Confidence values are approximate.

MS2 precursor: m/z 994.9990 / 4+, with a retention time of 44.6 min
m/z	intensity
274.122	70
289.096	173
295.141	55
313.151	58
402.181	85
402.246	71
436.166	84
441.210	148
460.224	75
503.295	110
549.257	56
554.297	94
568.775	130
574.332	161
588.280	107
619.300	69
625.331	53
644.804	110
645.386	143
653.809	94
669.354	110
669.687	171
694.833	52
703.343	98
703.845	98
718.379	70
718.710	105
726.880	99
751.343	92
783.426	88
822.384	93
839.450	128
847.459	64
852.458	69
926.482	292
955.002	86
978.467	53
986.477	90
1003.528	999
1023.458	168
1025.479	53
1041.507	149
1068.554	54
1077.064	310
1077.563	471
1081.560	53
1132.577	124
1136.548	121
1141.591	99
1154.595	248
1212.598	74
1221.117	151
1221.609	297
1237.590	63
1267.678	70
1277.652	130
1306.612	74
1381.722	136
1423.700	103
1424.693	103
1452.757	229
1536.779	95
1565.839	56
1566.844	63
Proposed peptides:
1. KEMAQYASNITSVLC[Carbamidomethyl]QFPSQQIANILDSH[Carbamidomethyl]AATLNR | fair
Precursor neutral mass: 3975.967 Da
Peaks accounted for: {"y3": 402.246, "y4": 503.295, "y5": 574.332, "y7": 839.450, "y8": 926.482, "y9": 1041.507, "y10": 1154.595, "y11": 1267.678, "y12": 1381.722, "y13": 1452.757, "y13++": 726.880, "y14": 1565.839, "y14++": 783.426, "y15++": 847.459, "y17++": 955.002, "y18++": 1003.528, "y18+++": 669.354, "y19++": 1077.064, "y19+++": 718.379, "y21++": 1221.117, "y22++": 1277.652, "b4": 460.224, "b5": 588.280, "b6": 751.343, "b7": 822.384, "b9": 1023.458, "b10": 1136.548, "b10++": 568.775, "b11": 1237.590, "b11++": 619.300, "b13": 1423.700, "b14": 1536.779, "b17++": 986.477, "y11-H2O++": 625.331, "y19-NH3++": 1068.554, "y20-NH3++": 1132.577, "y21-NH3++": 1212.598, "b12-H2O": 1306.612, "b12-H2O++": 653.809, "b13-H2O++": 703.343, "int LC[Carbamidomethyl]": 274.122, "int C[Carbamidomethyl]Q": 289.096, "int PSQ-H2O": 295.141, "int PSQ": 313.151, "int LC[Carbamidomethyl]Q": 402.181, "int C[Carbamidomethyl]QF": 436.166, "int PSQQ": 441.210, "int PSQQI": 554.297, "y18+++ isotope": 669.687, "b13-H2O++ isotope": 703.845, "y19+++ isotope": 718.710, "y19++ isotope": 1077.563, "y21++ isotope": 1221.609, "b13 isotope": 1424.693, "y14 isotope": 1566.844}

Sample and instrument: Sample: Homo sapiens. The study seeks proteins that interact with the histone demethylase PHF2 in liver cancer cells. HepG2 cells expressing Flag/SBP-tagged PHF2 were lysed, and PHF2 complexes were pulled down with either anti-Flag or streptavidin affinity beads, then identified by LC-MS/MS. Conditions of this sample: strain: HepG2; material: cells; genotype: overexpression of Flag/SBP-tagged PHF2; extract: streptavidin affinity pull-down; treatment: bait: Flag/SBP-PHF2. Digestion protease: trypsin. Acquisition details: instrument Q Exactive, fragmentation HCD.